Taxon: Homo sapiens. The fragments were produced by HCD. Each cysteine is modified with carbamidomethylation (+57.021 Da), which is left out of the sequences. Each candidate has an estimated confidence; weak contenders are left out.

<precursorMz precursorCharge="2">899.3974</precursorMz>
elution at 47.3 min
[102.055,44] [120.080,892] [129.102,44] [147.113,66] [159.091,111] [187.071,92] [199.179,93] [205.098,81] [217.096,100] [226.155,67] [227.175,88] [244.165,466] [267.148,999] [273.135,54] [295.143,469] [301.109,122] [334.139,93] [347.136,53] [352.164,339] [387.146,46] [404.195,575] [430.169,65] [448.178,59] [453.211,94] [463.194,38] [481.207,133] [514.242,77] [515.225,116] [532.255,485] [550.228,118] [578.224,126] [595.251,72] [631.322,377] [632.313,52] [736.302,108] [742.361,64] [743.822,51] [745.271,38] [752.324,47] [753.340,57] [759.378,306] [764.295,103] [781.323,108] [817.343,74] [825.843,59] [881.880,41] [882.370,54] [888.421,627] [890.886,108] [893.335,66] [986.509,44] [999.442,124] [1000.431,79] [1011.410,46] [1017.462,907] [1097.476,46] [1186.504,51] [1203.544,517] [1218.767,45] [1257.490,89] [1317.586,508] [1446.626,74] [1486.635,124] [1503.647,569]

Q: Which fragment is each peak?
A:
y1+ +K	147.113
y2+ +P	244.165
y3+ +C	404.195
y4+ +Q	532.255
y5+ +V	631.322
y6+ +Q	759.378
y7+ +E	888.421
y8+ +E	1017.462
y9+ +W	1203.544
y10+ +N	1317.586
y11+ +E	1446.626
y12+ +G	1503.647
y12++	752.324
b2+ +FF	295.143
b3+ +G	352.164
b4+ +E	481.207
b5+ +N	595.251
b6+ +W	781.323
y1-H2O+	129.102
y2-H2O+	226.155
y4-H2O+	514.242
y4-NH3+	515.225
y8-NH3+	1000.431
y13-NH3++	817.343
b4-H2O+	463.194
b5-NH3+	578.224
b6-NH3+	764.295
b7-NH3+	893.335
a2+	267.148
a4+	453.211
prec-NH3++	890.886
int(GE)	187.071
int(FG)	205.098
int(FGE)	334.139
int(EEQ)	387.146
int(ENW)	430.169
int(FGEN)	448.178
Imm-E	102.055
Imm-F	120.080
Imm-W	159.091

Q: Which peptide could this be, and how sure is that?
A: FFGENWEEQVQCPK (confidence 99%)

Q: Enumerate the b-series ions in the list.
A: b2, b3, b4, b5 and b6.

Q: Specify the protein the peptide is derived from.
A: Heme oxygenase 2 (HMOX2, P30519), residues 116 to 129.

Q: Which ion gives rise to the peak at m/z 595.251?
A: The signal at m/z 595.251 corresponds to b5+, namely the first 5 residues (FFGEN), charge 1+.

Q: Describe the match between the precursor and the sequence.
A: The error is -1.4 ppm relative to the theoretical m/z of 899.3987.